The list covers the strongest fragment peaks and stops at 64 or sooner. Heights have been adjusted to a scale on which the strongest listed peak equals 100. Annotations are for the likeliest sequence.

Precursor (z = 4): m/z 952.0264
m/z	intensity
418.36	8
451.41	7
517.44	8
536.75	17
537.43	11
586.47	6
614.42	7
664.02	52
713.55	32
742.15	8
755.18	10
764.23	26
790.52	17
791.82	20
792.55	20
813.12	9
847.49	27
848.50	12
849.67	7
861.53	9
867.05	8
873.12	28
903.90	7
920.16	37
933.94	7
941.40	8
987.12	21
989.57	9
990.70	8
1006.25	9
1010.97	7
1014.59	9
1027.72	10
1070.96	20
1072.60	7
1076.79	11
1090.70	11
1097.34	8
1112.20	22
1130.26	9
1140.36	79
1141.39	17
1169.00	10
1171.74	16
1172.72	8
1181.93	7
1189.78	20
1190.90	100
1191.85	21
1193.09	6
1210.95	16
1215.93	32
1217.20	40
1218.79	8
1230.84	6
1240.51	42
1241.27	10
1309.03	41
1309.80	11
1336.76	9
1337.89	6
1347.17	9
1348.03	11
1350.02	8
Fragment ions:
418.36: b1
517.44: b2
586.47: b3-H2O
664.02: b10++
713.55: b11++
764.23: b12++
790.52: b5
847.49: y7
848.50: y7 iso1
861.53: b6
873.12: y20+++
987.12: b22+++
989.57: b7
1006.25: y24+++
1072.60: b8-H2O
1090.70: b8
1097.34: y27+++
1112.20: b18++
1130.26: y28+++
1140.36: y17++
1171.74: b9-H2O
1181.93: y18-H2O++
1189.78: b9
1190.90: y18++
1240.51: y19++
1309.03: y20++
1336.76: y9
1337.89: y9 iso1
Top hit: (+304.21)-IVSGEAQTVHVTPENLQDFVGK(+304.21)PVFTVER (prob. 99%)
Molecular formula: C159[13C]14H276N40[15N]4O51
Matched intensity: 58%

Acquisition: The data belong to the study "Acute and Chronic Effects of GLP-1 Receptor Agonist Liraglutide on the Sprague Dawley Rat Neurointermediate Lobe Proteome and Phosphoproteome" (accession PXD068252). Biological source: Rattus norvegicus. Digestion of the proteins employed trypsin. Acquisition: CID on Orbitrap Fusion Lumos. The fragment scans are low resolution (about ±0.5 m/z).